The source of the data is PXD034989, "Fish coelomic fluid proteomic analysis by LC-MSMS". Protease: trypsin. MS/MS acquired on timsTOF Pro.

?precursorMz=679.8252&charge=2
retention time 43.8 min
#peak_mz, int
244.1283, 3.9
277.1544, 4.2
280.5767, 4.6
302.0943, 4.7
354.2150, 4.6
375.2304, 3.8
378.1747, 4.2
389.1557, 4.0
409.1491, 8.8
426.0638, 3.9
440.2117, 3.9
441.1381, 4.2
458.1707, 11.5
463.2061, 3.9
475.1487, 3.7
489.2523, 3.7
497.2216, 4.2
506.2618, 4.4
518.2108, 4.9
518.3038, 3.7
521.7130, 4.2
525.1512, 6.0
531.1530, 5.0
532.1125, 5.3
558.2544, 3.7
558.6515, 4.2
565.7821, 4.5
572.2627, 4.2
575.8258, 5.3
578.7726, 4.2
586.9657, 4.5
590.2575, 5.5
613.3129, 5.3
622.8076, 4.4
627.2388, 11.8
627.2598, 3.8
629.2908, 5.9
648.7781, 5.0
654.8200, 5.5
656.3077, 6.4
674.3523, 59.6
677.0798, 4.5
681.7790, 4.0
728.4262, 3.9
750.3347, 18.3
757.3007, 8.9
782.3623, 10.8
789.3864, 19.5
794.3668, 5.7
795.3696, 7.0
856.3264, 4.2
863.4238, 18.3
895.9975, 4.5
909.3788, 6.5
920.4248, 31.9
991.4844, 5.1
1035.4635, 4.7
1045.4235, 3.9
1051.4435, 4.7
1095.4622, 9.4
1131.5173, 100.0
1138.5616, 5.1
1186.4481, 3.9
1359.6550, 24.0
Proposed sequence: QVPNMDPAMVEK
Estimated confidence: 0.99
Alternatives: none close
Modified residues: none
Elemental formula: C57H95N15O19S2
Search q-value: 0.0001
Neutral mass: 1357.636 Da
Fragment annotation: 1131.52 is y10, 674.35 is y6, 920.42 is y8, 789.39 is y7, 458.17 is internal PNMD, 782.36 is b7, 506.26 is y4, 375.23 is y3